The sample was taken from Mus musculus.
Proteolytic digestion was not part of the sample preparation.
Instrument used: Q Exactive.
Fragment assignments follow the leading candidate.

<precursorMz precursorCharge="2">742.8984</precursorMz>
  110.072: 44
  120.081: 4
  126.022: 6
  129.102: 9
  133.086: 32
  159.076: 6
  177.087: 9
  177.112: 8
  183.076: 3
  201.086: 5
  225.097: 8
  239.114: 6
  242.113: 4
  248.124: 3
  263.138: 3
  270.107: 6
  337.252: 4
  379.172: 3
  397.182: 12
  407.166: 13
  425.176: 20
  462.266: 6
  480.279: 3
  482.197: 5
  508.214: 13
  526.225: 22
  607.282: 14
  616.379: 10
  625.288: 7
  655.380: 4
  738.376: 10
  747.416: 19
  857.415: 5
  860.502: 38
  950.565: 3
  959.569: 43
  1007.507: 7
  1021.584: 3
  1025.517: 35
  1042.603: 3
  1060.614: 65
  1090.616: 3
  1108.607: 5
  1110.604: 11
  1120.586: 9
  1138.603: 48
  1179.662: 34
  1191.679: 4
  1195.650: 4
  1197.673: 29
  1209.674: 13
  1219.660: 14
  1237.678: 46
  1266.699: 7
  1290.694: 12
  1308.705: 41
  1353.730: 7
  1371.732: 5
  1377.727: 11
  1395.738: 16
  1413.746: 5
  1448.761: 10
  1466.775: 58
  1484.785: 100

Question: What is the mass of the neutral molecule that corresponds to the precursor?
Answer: First m/z − 1.00728, then × 2: 1483.782 Da.

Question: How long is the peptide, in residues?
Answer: It has 14 residues.

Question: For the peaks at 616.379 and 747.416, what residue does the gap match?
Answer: Subtraction gives 131.037, which matches the residue mass of methionine (M) (131.040).

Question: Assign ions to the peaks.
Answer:
m/z 177.087: y_2 +SA
m/z 248.124: y_3 +A
m/z 616.379: y_6 +RLV
m/z 747.416: y_7 +M
m/z 860.502: y_8 +L
m/z 959.569: y_9 +V
m/z 1060.614: y_10 +T
m/z 1197.673: y_11 +H
m/z 1371.732: y_13 +SS
m/z 201.086: b_2 +(ac)-AS
m/z 425.176: b_4 +SH
m/z 526.225: b_5 +T
m/z 625.288: b_6 +V
m/z 738.376: b_7 +L
m/z 1025.517: b_9 +MR
m/z 1138.603: b_10 +L
m/z 1237.678: b_11 +V
m/z 1308.705: b_12 +A
m/z 1395.738: b_13 +S
m/z 159.076: y_2-H2O
m/z 1042.603: y_10-H2O
m/z 1179.662: y_11-H2O
m/z 1266.699: y_12-H2O
m/z 1353.730: y_13-H2O
m/z 183.076: b_2-H2O
m/z 270.107: b_3-H2O
m/z 407.166: b_4-H2O
m/z 508.214: b_5-H2O
m/z 607.282: b_6-H2O
m/z 1007.507: b_9-H2O
m/z 1120.586: b_10-H2O
m/z 1219.660: b_11-H2O
m/z 1290.694: b_12-H2O
m/z 1377.727: b_13-H2O
m/z 397.182: a_4
m/z 1110.604: a_10
m/z 1209.674: a_11
m/z 1484.785: p
m/z 225.097: internal SH
m/z 239.114: internal HT
m/z 110.072: imm(H)

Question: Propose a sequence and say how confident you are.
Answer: (ac)-ASSHTVLMRLVASA
Estimated confidence: very high

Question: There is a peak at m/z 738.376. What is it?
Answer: The ion observed at m/z 738.376 is b_7. It represents the first 7 residues (ASSHTVL), charge 1+.